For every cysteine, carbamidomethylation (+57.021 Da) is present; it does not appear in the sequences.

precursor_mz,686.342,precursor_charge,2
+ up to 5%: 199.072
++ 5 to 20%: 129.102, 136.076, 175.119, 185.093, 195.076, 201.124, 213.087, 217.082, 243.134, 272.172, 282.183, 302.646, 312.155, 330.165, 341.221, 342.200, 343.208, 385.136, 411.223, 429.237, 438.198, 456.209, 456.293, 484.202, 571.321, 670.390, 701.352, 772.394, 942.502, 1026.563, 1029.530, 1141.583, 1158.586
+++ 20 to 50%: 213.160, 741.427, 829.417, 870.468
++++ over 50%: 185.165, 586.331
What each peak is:
- 175.119: y1
- 213.087: b2-H2O
- 272.172: y2
- 282.183: int. LAP
- 343.208: y3
- 385.136: b4-H2O
- 456.293: y4
- 484.202: b5-H2O
- 571.321: y5
- 670.390: y6
- 741.427: y7
- 870.468: y8
- 1026.563: y10
- 1141.583: y11
Candidate: ETDGVEAVDLAPR
Assignment confidence: 0.99
PTMs: none; Monoisotopic mass: 1370.6678 Da; Matched intensity: 29%; Species: Brachypodium distachyon; Precursor neutral mass: 1370.669 Da; Order not shown by the fragments: E1-T2, G4-V5

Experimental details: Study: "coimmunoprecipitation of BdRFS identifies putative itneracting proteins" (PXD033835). The sample analysed here came from Brachypodium distachyon. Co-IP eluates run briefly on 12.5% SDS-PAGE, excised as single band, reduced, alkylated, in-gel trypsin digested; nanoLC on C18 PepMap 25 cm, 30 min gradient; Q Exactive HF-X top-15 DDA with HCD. Sample conditions: material: leaf; health: healthy; extract: co-immunoprecipitation eluate, in-gel trypsin digest. Digestion was done with trypsin. Fragmentation = HCD.